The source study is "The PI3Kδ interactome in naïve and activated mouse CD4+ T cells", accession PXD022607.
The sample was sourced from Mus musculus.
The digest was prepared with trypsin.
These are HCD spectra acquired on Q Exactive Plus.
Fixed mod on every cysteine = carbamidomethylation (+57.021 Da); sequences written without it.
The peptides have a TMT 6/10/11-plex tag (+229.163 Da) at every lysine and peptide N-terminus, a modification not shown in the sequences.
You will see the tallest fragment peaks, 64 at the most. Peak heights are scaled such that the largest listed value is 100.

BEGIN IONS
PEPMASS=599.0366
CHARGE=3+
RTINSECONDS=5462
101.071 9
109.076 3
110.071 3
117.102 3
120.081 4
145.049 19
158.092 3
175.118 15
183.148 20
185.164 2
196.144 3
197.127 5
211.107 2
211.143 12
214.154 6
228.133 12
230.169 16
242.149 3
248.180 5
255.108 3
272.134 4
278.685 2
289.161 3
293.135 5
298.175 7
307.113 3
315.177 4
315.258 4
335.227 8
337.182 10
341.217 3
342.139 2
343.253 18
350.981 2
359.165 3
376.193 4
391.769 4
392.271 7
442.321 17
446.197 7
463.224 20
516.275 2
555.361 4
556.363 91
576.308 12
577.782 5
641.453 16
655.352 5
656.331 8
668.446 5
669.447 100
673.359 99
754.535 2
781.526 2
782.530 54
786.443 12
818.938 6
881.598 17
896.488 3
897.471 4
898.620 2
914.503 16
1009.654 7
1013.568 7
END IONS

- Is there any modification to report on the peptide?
  No modification to report.

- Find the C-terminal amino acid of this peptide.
  It is arginine (R).

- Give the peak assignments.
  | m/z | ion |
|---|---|
| 175.118 | y1 |
| 289.161 | y2 |
| 376.193 | y3 |
| 463.224 | y4 |
| 576.308 | y5 |
| 673.359 | y6 |
| 337.182 | y6++ |
| 786.443 | y7 |
| 914.503 | y8 |
| 1013.568 | y9 |
| 343.253 | b1 |
| 442.321 | b2 |
| 556.363 | b3 |
| 669.447 | b4 |
| 782.530 | b5 |
| 881.598 | b6 |
| 1009.654 | b7 |
| 158.092 | y1-NH3 |
| 272.134 | y2-NH3 |
| 359.165 | y3-NH3 |
| 446.197 | y4-NH3 |
| 655.352 | y6-H2O |
| 656.331 | y6-NH3 |
| 896.488 | y8-H2O |
| 897.471 | y8-NH3 |
| 315.258 | a1 |
| 641.453 | a4 |
| 754.535 | a5 |
| 183.148 | LP-CO internal |
| 211.143 | LP internal |
| 214.154 | QL-CO internal |
| 228.133 | NI internal |
| 242.149 | QL internal |
| 298.175 | PLS internal |
| 341.217 | NIL internal |
| 101.071 | imm. Q |
| 230.169 | whole tag |

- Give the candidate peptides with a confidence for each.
  LVNILVQLPLSSNR - 99%

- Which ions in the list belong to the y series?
  y1, y2, y3, y4, y5, y6, y7, y8 and y9.

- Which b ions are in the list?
  b1, b2, b3, b4, b5, b6 and b7.